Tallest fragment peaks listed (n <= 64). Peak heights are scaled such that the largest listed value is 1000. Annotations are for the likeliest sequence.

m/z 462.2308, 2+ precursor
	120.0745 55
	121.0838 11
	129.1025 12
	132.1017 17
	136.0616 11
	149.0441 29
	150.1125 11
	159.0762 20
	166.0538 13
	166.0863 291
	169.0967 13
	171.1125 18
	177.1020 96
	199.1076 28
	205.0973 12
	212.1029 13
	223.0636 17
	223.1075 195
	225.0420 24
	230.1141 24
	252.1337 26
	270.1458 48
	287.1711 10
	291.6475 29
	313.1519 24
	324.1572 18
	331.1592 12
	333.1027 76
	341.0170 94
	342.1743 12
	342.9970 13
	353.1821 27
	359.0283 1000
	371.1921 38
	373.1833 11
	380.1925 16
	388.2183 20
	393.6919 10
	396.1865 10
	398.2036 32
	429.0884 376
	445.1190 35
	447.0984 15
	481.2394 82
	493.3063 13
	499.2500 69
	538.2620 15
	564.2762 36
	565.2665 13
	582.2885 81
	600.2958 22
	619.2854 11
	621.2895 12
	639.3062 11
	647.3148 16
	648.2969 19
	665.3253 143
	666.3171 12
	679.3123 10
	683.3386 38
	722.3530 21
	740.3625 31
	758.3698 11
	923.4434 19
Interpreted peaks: [(166.09, "y1 +F"), (223.11, "y2 +G"), (324.16, "y3 +T"), (199.11, "b2 +TP"), (270.15, "b3 +A"), (371.19, "b4 +T"), (499.25, "b5 +Q"), (600.30, "b6 +T"), (758.37, "b8 +TG"), (205.10, "y2-H2O"), (252.13, "b3-H2O"), (353.18, "b4-H2O"), (481.24, "b5-H2O"), (582.29, "b6-H2O"), (683.34, "b7-H2O"), (740.36, "b8-H2O"), (171.11, "a2"), (923.44, "p"), (313.15, "internal TQT-H2O"), (331.16, "internal TQT"), (398.20, "internal PATQ")]
Sequence: TPATQTTGF, probability 99%
Modified residues: none
Formula: C40H62N10O15
Calculated monoisotopic mass: 922.4396 Da
Error: +8.0 ppm
Cleavages seen: 7 of 8
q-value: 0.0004
Species: Homo sapiens
Stretches of unproven order: T1-P2

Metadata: The sample originates from Homo sapiens. Sample conditions: strain: C1R.B*35:01; material: B-lymphoblastoid cells; genotype: transfected with HLA-B*35:01; treatment: uninfected; extract: HLA class I peptides immunopurified with W6/32 antibody; fraction: pool 9. No protease was used to prepare these peptides. Acquisition instrument: Q Exactive.